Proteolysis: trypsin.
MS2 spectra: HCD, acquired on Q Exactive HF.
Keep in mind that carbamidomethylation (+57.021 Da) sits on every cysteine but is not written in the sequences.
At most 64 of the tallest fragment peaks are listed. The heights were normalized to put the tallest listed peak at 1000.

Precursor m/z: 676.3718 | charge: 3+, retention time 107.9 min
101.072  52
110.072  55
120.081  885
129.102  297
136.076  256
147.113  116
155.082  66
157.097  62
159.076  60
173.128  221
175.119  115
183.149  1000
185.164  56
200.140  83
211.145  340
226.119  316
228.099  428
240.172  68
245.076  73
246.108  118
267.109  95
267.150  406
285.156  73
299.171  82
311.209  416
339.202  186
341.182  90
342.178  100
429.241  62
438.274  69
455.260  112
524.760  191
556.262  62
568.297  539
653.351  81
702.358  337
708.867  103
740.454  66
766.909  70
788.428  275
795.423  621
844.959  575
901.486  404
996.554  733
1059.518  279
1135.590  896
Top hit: AGPIVGVQGLPHGGQ[Deamidated]GLALER
Probability: 0.80
Neutral mass: 2026.094 Da
Assigned peaks:
m/z 1135.590: y(11)
m/z 795.423: y(16)^2+
m/z 844.959: y(17)^2+
m/z 568.297: y(11)^2+
m/z 311.209: a(4)
m/z 901.486: y(9)
m/z 226.119: b(3)
m/z 339.202: b(4)
m/z 175.119: y(1)
m/z 708.867: y(14)-17^2+
m/z 342.178: GVQG internal
m/z 299.171: QGL internal
m/z 653.351: y(13)^2+
m/z 285.156: GVQ internal
m/z 766.909: y(15)^2+
m/z 438.274: b(5)
m/z 110.072: immonium H
m/z 101.072: a(2)